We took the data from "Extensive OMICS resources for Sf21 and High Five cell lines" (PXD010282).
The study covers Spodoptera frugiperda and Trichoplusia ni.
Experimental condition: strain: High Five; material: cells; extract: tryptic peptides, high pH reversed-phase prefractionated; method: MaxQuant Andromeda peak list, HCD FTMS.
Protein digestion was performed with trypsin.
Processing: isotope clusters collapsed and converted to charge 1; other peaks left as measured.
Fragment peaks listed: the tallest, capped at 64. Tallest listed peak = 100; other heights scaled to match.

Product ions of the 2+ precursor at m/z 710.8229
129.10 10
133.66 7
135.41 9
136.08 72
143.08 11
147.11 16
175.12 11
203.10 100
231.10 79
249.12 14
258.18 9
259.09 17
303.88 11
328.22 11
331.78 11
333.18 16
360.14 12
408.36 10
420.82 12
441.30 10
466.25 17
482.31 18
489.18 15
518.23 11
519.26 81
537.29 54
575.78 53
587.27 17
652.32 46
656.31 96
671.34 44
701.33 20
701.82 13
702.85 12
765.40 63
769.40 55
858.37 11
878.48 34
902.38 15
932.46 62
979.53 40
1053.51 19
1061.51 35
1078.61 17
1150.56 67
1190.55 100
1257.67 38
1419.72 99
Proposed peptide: TEEEYLHWGEK - 0.99
Modifications: none
Molecular formula: C64H89N15O22
Explained intensity: 51%
Bond coverage: 8 of 10
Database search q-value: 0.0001
Fragment annotation:
129.10 10 y1-H2O
133.66 7 unknown
135.41 9 unknown
136.08 72 imm Y
143.08 11 unknown
147.11 16 y1
175.12 11 unknown
203.10 100 a2
231.10 79 b2
249.12 14 unknown
258.18 9 unknown
259.09 17 int. EE
303.88 11 unknown
328.22 11 unknown
331.78 11 unknown
333.18 16 y3
360.14 12 b3
408.36 10 unknown
420.82 12 unknown
441.30 10 unknown
466.25 17 unknown
482.31 18 unknown
489.18 15 b4
518.23 11 unknown
519.26 81 y4
537.29 54 unknown
575.78 53 unknown
587.27 17 y9-NH3 2+
652.32 46 unknown
656.31 96 y5
671.34 44 unknown
701.33 20 unknown
701.82 13 precursor-H2O 2+
702.85 12 unknown
765.40 63 unknown
769.40 55 y6
858.37 11 unknown
878.48 34 unknown
902.38 15 b7
932.46 62 y7
979.53 40 unknown
1053.51 19 unknown
1061.51 35 y8
1078.61 17 unknown
1150.56 67 unknown
1190.55 100 y9
1257.67 38 unknown
1419.72 99 unknown